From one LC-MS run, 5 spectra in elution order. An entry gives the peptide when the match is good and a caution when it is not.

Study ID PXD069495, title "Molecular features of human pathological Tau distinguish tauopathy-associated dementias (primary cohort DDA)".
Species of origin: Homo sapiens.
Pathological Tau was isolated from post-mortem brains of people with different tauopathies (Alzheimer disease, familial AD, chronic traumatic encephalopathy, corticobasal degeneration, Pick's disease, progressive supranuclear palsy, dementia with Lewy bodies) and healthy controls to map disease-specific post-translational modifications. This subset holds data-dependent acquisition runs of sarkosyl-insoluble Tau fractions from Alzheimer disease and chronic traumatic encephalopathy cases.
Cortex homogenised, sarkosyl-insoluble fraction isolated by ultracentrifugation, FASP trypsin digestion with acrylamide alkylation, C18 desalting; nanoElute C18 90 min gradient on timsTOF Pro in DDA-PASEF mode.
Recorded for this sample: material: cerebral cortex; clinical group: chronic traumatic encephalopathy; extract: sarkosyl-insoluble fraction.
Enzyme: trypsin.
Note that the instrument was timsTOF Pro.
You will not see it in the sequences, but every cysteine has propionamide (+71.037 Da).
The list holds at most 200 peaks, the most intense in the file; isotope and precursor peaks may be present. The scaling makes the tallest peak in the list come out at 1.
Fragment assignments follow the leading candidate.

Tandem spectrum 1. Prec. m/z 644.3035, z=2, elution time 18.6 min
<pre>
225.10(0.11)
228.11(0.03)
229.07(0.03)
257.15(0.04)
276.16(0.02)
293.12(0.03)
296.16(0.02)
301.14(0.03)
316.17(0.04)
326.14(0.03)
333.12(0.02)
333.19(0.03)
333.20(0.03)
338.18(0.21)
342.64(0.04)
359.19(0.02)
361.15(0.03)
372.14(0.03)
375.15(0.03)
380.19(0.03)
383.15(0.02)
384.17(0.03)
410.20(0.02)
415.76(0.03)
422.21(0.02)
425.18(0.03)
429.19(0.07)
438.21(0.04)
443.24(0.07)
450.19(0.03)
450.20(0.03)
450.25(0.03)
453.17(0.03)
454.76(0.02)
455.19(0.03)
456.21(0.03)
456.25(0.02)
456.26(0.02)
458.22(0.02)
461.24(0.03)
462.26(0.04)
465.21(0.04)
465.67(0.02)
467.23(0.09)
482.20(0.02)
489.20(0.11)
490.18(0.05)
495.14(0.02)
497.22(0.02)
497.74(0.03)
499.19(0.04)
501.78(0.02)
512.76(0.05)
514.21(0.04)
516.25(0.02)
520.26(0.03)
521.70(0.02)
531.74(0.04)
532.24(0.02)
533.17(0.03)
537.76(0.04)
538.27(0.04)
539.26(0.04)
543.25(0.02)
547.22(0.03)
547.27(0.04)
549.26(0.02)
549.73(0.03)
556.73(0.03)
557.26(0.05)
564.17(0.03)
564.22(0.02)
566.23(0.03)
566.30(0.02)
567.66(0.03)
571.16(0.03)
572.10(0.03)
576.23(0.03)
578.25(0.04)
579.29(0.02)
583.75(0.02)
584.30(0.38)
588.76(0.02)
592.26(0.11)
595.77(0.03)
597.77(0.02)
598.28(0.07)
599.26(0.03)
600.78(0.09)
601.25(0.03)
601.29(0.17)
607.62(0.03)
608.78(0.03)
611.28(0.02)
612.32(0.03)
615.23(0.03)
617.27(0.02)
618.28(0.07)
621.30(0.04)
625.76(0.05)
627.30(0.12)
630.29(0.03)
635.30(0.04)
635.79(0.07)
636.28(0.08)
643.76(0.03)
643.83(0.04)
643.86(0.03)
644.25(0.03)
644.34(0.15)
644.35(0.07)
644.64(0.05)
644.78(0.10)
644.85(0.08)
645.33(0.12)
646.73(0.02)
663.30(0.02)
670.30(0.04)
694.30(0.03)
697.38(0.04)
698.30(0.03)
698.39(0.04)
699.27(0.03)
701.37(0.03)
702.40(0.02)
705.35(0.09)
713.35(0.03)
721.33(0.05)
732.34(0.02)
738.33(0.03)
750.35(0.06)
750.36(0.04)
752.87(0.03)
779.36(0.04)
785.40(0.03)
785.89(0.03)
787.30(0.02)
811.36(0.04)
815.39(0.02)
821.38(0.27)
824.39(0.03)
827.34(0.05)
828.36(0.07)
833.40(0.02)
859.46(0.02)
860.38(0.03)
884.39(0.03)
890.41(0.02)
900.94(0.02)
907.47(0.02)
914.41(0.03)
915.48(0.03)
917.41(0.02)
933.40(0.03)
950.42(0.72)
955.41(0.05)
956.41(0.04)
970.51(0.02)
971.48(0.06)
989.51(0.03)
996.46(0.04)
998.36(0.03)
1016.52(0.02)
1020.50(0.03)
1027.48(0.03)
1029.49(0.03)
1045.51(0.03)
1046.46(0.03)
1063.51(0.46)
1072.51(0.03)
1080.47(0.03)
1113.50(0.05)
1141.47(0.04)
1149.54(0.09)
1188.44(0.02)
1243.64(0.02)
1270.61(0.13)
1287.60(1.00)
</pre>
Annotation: b2 at 225.10 | y2-NH3 at 316.17 | y2 at 333.19 | b3 at 338.18 | EASS internal at 375.15 | HLE internal at 380.19 | y3-H2O at 443.24 | y3 at 461.24 | b4 at 467.23 | b5 at 538.27 | y10++ at 600.78 | prec-H2O++ at 635.30 | prec-NH3++ at 635.79 | y5 at 663.30 | b7-H2O at 694.30 | y6-H2O at 732.34 | y6 at 750.35 | y7 at 821.38 | b8 at 827.34 | y8-NH3 at 933.40 | y8 at 950.42 | b9 at 955.41 | b9 13C at 956.41 | y9-H2O at 1045.51 | y9-NH3 at 1046.46 | y9 at 1063.51 | a10 at 1113.50 | b10 at 1141.47 | prec at 1287.60
Hits:
  SHLEASSDQWK, very high
Formula: C55H82N16O20 | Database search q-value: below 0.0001

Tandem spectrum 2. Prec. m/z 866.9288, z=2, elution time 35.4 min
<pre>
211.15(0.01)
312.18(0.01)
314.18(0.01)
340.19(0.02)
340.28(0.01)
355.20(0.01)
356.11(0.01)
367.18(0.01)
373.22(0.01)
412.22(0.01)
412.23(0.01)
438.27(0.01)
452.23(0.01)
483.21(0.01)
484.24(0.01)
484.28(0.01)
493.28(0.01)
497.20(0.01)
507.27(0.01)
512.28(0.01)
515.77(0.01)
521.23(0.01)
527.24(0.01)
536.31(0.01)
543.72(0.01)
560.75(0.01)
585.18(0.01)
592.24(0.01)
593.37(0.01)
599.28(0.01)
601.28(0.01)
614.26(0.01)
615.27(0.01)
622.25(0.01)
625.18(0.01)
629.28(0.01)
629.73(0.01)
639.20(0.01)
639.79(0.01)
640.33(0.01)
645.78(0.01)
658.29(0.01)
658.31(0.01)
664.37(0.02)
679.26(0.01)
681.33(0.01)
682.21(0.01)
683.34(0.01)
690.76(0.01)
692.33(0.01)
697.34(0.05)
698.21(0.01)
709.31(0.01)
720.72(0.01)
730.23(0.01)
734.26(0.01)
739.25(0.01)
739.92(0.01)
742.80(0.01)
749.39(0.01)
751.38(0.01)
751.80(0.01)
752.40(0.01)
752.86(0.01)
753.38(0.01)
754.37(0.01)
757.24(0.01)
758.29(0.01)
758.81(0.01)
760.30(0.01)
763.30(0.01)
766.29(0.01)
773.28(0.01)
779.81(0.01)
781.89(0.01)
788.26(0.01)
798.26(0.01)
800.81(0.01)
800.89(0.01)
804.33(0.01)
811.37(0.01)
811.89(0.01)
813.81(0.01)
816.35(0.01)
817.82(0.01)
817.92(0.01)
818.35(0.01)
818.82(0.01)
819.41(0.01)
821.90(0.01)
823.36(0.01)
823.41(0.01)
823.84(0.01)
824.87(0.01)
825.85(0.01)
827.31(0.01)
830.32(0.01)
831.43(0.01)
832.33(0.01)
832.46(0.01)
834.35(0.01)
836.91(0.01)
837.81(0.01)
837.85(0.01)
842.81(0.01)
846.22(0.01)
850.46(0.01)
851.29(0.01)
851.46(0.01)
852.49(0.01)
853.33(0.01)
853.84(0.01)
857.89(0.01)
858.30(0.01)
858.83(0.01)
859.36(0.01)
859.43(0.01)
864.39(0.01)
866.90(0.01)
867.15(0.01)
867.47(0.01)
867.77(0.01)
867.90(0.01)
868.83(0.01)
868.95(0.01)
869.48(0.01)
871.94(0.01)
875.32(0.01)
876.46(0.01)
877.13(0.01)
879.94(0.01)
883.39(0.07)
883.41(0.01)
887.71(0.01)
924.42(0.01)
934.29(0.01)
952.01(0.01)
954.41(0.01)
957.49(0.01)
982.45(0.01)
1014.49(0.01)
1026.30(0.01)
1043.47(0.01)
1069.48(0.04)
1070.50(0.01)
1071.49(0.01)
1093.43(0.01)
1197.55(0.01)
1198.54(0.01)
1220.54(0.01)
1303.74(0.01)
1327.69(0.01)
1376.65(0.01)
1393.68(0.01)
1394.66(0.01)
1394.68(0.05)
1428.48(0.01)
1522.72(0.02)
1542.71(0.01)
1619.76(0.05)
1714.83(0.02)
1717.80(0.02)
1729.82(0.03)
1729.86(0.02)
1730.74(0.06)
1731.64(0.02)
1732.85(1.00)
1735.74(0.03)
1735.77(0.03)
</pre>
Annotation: y2 at 312.18 | b3 at 340.19 | y8-NH3++ at 483.21 | b5 at 536.31 | y10++ at 599.28 | b6 at 664.37 | y12++ at 697.34 | y13-H2O++ at 752.86 | b8-H2O at 832.46 | b8 at 850.46 | b8 13C at 851.46 | y7 at 883.39 | y8 at 982.45 | y9 at 1069.48 | y10 at 1197.55 | y10 13C at 1198.54 | y12-NH3 at 1376.65 | y12 at 1393.68 | y13 at 1522.72 | y14 at 1619.76 | prec at 1732.85
Hits:
  IPEPVQSVPEEESHR, very high
Formula: C74H117N21O27 | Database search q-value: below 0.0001

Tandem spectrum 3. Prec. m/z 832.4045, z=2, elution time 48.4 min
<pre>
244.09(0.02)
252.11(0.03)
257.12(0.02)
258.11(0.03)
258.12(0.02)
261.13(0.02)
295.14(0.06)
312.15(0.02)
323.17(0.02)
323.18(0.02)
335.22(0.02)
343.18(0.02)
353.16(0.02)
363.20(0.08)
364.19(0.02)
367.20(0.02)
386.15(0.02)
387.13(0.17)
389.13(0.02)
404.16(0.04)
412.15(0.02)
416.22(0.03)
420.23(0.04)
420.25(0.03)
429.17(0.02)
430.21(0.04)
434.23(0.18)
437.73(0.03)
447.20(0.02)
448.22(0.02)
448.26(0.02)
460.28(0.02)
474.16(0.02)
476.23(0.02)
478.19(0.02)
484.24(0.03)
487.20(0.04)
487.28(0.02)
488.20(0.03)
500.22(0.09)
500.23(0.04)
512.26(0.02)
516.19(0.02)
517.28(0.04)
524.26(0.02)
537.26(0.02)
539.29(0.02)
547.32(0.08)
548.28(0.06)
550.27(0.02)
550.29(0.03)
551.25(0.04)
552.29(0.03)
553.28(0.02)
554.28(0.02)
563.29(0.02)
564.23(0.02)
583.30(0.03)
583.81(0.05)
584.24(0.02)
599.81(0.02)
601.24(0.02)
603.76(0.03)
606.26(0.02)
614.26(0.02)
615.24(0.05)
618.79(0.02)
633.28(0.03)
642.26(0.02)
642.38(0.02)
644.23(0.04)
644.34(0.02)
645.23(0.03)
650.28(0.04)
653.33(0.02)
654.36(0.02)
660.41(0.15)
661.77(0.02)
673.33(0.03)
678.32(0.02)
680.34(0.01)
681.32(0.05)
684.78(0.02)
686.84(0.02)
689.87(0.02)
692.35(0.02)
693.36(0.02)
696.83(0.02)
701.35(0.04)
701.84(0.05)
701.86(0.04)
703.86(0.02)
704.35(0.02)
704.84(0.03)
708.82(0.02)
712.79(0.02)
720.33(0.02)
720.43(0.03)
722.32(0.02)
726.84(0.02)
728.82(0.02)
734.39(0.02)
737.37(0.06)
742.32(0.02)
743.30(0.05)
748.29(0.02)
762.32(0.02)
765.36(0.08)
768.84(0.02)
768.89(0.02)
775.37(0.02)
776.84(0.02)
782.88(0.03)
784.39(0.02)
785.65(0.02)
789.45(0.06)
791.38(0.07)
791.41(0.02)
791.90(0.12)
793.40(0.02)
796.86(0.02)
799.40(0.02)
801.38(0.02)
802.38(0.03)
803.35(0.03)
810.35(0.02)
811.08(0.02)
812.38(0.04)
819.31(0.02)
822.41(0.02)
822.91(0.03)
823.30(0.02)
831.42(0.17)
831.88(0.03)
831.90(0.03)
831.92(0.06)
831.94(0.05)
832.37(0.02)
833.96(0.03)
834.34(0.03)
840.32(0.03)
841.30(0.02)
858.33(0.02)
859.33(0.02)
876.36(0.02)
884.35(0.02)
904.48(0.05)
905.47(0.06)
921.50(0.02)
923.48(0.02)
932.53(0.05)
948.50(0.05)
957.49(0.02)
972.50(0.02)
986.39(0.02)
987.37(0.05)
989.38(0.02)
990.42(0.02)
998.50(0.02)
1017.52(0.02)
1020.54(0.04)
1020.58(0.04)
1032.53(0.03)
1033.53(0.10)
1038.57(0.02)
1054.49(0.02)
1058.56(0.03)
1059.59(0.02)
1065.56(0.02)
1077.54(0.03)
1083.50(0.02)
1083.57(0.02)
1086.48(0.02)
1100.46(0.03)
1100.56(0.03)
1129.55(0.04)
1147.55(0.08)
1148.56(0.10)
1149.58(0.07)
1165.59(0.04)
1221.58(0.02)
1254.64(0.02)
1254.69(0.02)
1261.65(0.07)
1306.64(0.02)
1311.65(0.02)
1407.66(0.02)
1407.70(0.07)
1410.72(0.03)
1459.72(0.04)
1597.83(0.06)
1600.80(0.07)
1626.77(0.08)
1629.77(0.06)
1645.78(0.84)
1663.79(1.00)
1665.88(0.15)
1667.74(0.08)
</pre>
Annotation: b2 at 257.12 | y3 at 363.20 | b3-H2O at 386.15 | b3-NH3 at 387.13 | b3 at 404.16 | y4-H2O at 416.22 | y4 at 434.23 | b4-NH3 at 500.22 | y5 at 547.32 | b5-H2O at 614.26 | b5-NH3 at 615.24 | y6-H2O at 642.38 | y6 at 660.41 | y12++ at 704.35 | y12++ 13C at 704.84 | b6-H2O at 742.32 | b6-NH3 at 743.30 | y7 at 789.45 | b7-NH3 at 858.33 | b7-NH3 13C at 859.33 | y8 at 904.48 | y8 13C at 905.47 | b8-H2O at 986.39 | b8-NH3 at 987.37 | y9 at 1032.53 | b9-NH3 at 1100.46 | y10-H2O at 1129.55 | y10 at 1147.55 | y10 13C at 1148.56 | y12 at 1407.70 | prec at 1663.79
Hits:
  QQM[Oxidation]LDQDELLASTR, very high
Formula: C67H114N20O27S | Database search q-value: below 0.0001

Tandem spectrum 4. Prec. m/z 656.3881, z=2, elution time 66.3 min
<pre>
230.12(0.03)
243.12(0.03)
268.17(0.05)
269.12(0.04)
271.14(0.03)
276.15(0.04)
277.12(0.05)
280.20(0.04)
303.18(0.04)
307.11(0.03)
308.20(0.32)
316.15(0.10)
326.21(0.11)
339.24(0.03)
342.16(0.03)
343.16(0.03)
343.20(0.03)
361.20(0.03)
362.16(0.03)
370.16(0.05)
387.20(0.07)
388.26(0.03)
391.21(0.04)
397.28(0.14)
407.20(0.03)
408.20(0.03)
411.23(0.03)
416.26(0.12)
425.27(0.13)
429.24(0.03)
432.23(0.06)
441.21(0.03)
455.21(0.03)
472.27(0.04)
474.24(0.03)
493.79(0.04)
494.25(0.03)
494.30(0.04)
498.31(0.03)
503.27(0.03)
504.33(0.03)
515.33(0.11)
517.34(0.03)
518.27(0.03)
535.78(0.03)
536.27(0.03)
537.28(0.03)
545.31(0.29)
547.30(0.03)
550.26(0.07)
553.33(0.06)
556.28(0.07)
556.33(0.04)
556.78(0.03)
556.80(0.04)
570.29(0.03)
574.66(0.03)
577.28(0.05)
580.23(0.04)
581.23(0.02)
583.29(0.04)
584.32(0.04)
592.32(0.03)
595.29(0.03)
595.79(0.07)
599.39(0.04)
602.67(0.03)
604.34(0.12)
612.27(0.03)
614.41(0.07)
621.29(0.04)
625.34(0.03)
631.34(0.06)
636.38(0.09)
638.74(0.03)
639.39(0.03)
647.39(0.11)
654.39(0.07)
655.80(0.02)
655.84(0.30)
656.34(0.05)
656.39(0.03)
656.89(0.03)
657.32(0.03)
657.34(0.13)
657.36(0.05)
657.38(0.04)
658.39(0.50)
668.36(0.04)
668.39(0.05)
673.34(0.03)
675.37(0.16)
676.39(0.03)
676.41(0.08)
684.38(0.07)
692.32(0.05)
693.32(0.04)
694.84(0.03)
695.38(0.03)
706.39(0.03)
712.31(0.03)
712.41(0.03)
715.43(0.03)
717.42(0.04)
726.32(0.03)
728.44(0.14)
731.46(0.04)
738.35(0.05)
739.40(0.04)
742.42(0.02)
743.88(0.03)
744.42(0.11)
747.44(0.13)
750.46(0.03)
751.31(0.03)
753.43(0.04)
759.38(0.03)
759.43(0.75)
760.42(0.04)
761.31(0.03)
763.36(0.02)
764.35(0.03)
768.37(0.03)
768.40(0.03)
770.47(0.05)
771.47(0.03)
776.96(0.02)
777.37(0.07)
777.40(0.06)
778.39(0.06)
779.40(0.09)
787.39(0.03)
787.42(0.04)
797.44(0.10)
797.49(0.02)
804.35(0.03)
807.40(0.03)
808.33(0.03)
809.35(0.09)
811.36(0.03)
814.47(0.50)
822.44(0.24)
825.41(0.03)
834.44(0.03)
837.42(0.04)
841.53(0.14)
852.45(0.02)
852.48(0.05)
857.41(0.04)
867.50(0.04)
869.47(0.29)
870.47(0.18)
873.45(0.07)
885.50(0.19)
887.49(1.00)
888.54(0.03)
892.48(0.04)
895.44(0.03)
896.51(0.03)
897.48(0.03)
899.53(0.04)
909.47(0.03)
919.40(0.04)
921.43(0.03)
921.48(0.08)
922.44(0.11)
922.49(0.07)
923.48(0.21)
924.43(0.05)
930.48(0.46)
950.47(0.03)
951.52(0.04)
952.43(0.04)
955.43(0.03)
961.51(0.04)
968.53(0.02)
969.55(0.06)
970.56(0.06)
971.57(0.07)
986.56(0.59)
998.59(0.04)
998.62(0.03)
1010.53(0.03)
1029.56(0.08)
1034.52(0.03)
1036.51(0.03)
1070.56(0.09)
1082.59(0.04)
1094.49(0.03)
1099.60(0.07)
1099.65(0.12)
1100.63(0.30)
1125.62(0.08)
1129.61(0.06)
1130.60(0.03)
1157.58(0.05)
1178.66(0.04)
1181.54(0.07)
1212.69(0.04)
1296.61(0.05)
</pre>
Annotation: y2 at 303.18 | y3 at 416.26 | y4-NH3 at 498.31 | y4 at 515.33 | a5 at 556.33 | b5 at 584.32 | y5 at 614.41 | prec-H2O++ at 647.39 | y6 at 728.44 | b7 at 797.44 | y7 at 841.53 | b8 at 896.51 | y9-NH3 at 1082.59 | y9 at 1099.60 | y10 at 1212.69
Hits:
  VIEELNVVLQR, high
Formula: C58H102N16O18 | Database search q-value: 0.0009

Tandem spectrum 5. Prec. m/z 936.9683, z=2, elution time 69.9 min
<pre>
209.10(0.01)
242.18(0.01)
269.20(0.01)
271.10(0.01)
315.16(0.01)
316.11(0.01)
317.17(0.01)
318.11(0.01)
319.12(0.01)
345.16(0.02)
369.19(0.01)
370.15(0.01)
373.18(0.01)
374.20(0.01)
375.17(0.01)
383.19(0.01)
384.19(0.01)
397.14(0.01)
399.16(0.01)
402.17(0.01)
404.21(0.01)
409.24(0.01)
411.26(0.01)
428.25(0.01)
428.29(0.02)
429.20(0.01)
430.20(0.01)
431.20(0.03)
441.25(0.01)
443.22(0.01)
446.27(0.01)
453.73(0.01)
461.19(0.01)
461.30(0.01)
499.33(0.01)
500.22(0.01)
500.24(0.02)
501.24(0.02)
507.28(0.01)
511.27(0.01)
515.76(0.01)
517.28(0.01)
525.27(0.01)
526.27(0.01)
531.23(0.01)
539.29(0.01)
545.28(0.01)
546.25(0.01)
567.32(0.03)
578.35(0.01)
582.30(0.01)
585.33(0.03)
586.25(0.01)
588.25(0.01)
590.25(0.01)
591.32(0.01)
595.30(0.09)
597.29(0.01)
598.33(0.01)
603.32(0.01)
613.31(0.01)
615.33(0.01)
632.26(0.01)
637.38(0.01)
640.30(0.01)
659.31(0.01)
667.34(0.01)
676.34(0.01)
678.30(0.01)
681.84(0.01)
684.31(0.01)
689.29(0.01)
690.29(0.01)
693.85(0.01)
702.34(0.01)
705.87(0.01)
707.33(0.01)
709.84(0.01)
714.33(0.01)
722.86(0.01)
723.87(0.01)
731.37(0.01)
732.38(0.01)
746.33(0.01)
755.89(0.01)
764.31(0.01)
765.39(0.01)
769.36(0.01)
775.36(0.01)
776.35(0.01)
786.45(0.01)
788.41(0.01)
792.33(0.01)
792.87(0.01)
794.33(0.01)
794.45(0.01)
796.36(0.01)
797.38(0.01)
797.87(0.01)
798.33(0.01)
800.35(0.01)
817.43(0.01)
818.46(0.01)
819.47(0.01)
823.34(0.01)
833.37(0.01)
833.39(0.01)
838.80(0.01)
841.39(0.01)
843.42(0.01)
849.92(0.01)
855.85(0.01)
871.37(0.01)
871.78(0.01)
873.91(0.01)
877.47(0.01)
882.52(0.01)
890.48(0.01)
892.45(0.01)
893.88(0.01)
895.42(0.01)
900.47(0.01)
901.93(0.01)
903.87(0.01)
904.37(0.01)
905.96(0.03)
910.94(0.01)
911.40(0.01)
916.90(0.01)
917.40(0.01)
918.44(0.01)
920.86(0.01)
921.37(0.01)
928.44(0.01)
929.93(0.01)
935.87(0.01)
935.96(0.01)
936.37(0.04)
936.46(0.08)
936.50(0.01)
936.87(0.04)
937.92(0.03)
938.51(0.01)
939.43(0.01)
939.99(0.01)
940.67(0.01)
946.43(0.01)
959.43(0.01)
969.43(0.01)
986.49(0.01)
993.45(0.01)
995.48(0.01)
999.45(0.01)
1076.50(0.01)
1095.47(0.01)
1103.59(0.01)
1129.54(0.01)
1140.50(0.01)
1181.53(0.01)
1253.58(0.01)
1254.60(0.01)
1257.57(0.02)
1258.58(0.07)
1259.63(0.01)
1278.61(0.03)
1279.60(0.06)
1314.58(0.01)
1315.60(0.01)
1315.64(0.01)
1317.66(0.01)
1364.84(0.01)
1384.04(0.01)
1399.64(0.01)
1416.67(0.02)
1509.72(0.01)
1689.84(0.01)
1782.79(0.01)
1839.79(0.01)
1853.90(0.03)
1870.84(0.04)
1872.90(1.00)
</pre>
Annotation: y3-H2O at 315.16 | a3 at 317.17 | b3 at 345.16 | y4-H2O at 428.25 | y4 at 446.27 | b5 at 595.30 | b12++ at 714.33 | b7-H2O at 731.37 | y15++ at 849.92 | prec-NH3++ at 928.44 | b9 at 993.45 | y8 at 995.48 | b10 at 1140.50 | b11 at 1253.58 | y11 at 1278.61 | prec at 1872.90
Hits:
  CGILHPGEDFLCLEGK, very low
  CGIIHPGEDFLCLEGK, very low
The sequence fits with Ile and with Leu.